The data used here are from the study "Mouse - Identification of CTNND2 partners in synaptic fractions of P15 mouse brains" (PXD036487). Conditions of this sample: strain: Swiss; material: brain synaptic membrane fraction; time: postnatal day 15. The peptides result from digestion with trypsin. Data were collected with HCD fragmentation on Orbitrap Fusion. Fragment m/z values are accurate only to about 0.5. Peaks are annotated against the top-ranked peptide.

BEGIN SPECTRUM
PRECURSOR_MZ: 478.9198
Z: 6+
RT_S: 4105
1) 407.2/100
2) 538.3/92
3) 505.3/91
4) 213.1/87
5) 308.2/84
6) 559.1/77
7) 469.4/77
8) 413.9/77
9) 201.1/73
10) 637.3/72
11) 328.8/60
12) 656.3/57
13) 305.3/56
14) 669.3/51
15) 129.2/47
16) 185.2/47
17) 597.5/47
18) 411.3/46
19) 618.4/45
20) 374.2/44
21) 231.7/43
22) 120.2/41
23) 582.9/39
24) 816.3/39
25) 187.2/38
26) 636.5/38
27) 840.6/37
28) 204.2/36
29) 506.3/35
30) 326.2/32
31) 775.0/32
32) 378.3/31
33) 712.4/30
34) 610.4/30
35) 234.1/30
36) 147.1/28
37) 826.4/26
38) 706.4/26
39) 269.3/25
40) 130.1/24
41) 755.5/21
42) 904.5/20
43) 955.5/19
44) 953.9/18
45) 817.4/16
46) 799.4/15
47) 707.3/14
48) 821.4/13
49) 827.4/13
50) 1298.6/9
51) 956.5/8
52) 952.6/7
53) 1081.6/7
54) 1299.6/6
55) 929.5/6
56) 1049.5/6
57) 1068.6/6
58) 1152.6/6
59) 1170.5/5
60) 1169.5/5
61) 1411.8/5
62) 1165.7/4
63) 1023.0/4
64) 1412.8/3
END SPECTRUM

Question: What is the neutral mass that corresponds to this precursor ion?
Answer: 2867.475 Da, obtained as 6 × (m/z − 1.00728).

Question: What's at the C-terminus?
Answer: Lysine [K].

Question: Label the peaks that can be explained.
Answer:
y1	147.1
y2	234.1
y5	656.3
y5²⁺	328.8
y6	755.5
y6²⁺	378.3
y7	826.4
y7²⁺	413.9
y8	955.5
y9	1068.6
y10	1169.5
y11	1298.6
y12	1411.8
y13²⁺	775.0
y14²⁺	840.6
y15²⁺	904.5
y16²⁺	953.9
y16³⁺	636.5
y18³⁺	712.4
b3	308.2
b4	407.2
b4²⁺	204.2
b5	538.3
b6	637.3
y1-H2O	129.2
y10-NH3	1152.6
y12²⁺ or a7	706.4
a8 or y21³⁺	821.4
y7 isotope	827.4
y8 isotope	956.5
y11 isotope	1299.6
y12 isotope	1412.8

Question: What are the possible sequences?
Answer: GLHVMVPDIVQMHIETLEAVHRESK (firm)

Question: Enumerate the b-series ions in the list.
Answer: b3, b4, b5 and b6.

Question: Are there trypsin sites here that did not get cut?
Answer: n = 1; after R22.

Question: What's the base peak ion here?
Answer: Peak m/z 407.2 -> b4: the first 4 residues (GLHV), charge 1+.

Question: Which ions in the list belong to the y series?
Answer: y1, y2, y5, y6, y7, y8, y9, y10, y11, y12, y13, y14, y15, y16 and y18.